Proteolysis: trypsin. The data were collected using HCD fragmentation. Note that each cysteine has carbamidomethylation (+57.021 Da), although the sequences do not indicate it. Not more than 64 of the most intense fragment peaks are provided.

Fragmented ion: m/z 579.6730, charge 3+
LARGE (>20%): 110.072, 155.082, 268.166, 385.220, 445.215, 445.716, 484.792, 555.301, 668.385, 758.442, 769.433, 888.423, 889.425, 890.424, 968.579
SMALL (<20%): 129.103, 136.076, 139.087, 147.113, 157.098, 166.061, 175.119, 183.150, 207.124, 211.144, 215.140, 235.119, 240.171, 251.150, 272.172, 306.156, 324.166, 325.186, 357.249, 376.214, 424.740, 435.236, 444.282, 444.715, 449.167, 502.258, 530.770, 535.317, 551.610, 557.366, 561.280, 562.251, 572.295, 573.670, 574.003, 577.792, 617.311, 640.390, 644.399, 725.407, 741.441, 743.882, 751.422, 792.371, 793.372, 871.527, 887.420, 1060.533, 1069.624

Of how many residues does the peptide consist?
Number of residues: 17.

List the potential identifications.
RGLNGGITPLNSISPLK (prob. 99%)

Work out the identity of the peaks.
- 129.10: y1-H2O
- 147.11: y1
- 325.19: int(PLN)
- 357.25: y3
- 376.21: b8-H2O++
- 385.22: b8++
- 424.74: b9-H2O++
- 444.28: y4
- 484.79: y9++
- 535.32: y10++
- 555.30: b6
- 557.37: y5
- 573.67: precursor-H2O+++
- 574.00: precursor-NH3+++
- 640.39: a7
- 644.40: y6
- 668.39: b7
- 741.44: a8
- 751.42: b8-H2O
- 758.44: y7
- 769.43: b8
- 871.53: y8
- 968.58: y9
- 1069.62: y10

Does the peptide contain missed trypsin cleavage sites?
1: after R1.

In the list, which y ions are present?
y1, y3, y4, y5, y6, y7, y8, y9 and y10.

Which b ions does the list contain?
b6, b7 and b8.

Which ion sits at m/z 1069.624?
The peak at m/z 1069.624 is assigned to y10, which represents the last 10 residues (TPLNSISPLK), charge 1+.